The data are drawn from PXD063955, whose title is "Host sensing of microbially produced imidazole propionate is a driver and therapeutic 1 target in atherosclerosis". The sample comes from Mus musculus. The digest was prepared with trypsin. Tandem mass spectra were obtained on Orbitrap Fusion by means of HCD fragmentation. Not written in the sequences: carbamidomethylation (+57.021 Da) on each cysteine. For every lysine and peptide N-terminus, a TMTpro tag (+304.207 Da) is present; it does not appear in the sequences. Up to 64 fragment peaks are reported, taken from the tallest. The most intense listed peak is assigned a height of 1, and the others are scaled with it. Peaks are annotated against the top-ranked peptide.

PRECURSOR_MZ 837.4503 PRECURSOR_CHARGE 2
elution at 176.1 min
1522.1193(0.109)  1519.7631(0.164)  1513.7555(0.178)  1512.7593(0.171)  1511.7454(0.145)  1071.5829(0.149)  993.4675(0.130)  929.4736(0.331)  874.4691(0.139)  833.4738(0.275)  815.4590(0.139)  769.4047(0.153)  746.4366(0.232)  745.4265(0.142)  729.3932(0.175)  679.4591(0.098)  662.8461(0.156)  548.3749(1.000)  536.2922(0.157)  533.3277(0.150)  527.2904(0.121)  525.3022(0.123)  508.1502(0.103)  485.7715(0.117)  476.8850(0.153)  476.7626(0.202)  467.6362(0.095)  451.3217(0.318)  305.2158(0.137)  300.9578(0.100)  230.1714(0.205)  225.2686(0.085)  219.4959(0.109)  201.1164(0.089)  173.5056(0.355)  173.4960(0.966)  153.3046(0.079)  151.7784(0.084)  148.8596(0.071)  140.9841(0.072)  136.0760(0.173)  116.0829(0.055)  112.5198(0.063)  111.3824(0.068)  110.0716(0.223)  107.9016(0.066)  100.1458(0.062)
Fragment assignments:
| m/z | ion |
|---|---|
| 451.32 | y1 +K |
| 745.43 | y3 +YM |
| 874.47 | y4 +E |
| 525.30 | b2 +GY |
| 729.39 | b4 +GF |
| 929.47 | b6 +AE |
| 136.08 | immonium Y |
| 305.22 | whole tag |
Sequence: GYGFAEYMK
Certainty: almost certain
Not ruled out: n/a
Chemical formula: C66[13C]14H118N12[15N]4O20S; Precursor mass error: +4.8 ppm; Intensity explained: 18%; Backbone bonds with an ion: 5 of 8; Taxon: Mus musculus; Observed mass: 1672.886 Da; Order not shown by the fragments: G1-Y2, G3-F4, Y7-M8